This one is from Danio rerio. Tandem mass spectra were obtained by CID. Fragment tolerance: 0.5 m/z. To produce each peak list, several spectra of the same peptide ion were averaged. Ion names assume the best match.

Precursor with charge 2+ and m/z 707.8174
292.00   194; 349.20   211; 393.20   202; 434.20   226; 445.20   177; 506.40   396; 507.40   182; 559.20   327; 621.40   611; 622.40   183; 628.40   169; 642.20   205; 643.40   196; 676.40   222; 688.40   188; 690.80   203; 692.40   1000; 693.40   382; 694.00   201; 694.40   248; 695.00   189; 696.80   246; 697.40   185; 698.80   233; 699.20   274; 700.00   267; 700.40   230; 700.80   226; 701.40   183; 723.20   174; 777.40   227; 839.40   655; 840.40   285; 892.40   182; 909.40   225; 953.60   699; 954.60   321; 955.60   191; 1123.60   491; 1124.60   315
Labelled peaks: y3 at 393.20, y4 at 506.40, y5 at 621.40, y6 at 692.40, y7 at 839.40, y8 at 953.60, y10 at 1123.60, b2 at 292.00, b3 at 349.20, b8 at 909.40, b5-NH3 at 559.20, b7-NH3 at 777.40, b8-NH3 at 892.40, a4 at 434.20, parent-H2O²⁺ at 699.20, y4 isotope at 507.40, y5 isotope at 622.40, y6 isotope at 693.40, y7 isotope at 840.40, y8 isotope at 954.60, y10 isotope at 1124.60
Matches:
1. MC(+57.02)GLNFADLM(+15.99)AR: 0.99
Calculated monoisotopic mass: 1413.6203 Da
Share of listed intensity explained: 66%
Bond coverage: 8 of 11
Organism: Danio rerio